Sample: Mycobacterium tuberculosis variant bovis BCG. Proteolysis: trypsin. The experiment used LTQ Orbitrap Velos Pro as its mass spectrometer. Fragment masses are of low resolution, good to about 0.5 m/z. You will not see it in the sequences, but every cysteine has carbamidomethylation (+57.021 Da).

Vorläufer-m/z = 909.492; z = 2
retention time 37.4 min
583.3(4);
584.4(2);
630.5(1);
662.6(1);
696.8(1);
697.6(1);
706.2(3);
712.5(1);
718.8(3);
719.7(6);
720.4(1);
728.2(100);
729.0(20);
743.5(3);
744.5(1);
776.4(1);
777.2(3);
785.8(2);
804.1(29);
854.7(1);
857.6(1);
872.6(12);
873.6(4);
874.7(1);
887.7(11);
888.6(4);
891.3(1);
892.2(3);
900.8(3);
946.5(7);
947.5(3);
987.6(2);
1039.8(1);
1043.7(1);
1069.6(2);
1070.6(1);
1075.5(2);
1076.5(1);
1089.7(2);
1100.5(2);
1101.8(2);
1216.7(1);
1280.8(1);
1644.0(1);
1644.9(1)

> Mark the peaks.
743.5: y7 | 872.6: y8 +E | 987.6: y9 +D | 1100.5: y10 +L | 728.2: y13^2 +PTR | 946.5: b8 | 1075.5: b9 +E | 744.5: y7+i | 873.6: y8+i | 947.5: b8+i | 1076.5: b9+i

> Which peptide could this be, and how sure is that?
TFDPTRLDELTLGLAR
Confidence: 99%

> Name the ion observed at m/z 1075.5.
mz=1075.5; ion=b9; description=the first 9 residues (TFDPTRLDE), charge 1+

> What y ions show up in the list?
y7, y8, y9, y10 and y13.

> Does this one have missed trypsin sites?
The missed-cleavage count is 1, with no cut after R6.